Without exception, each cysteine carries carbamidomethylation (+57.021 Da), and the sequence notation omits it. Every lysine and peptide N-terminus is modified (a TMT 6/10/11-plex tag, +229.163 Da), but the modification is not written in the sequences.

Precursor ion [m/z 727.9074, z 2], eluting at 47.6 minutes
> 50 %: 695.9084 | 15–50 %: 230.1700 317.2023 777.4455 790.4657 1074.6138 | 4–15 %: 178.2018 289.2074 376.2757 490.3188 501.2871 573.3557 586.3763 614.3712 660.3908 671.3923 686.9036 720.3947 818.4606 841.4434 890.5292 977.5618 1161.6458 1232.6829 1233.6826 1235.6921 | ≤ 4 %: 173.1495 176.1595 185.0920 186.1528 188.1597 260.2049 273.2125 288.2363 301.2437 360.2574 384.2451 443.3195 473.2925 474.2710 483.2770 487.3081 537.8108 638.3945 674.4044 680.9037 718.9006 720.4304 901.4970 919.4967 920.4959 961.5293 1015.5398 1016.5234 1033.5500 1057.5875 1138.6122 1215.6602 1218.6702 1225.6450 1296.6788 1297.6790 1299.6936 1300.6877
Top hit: SPSIGFM[+15.9949]NK
Confidence: near certain
Elemental formula: C59[13C]8H109N13[15N]2O18S | Monoisotopic mass: 1453.8005 Da | Precursor mass error: -0.2 ppm | Intensity explained: 70% | Bond coverage: 7 of 8 | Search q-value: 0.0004 | Protein: Ubiquitin-conjugating enzyme E2 H (Ube2h, P62257) | Species: Mus musculus | Order not fixed by the main ion series: P2-S3
Matched peaks: {"y1": 376.28, "y2": 490.32, "y5": 841.44, "y8": 1138.61, "b1": 317.20, "b3": 501.29, "b4": 614.37, "b5": 671.39, "b6": 818.46, "y3-CH4SO": 573.36, "y5-CH4SO": 777.45, "y6-CH4SO": 890.53, "y7-CH4SO": 977.56, "y8-CH4SO": 1074.61, "b3-H2O": 483.28, "b7-CH4SO": 901.50, "b8-CH4SO": 1015.54, "a1": 289.21, "a3": 473.29, "a4": 586.38, "a6": 790.47, "p-CH4SO++": 695.91, "p-H2O++": 718.90, "whole tag": 230.17}

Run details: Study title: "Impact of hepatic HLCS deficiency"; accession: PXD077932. The analysed material came from Mus musculus. Sample conditions: run type: fraction series; material: liver; genotype: Hlcs floxed; time: 24 h fasted; tmt mix: eGFP-injected control and iCre-injected Hlcs liver knockout; fraction: 9. The protease used was trypsin. Fragmentation was carried out by HCD, with Orbitrap Fusion Lumos as the instrument.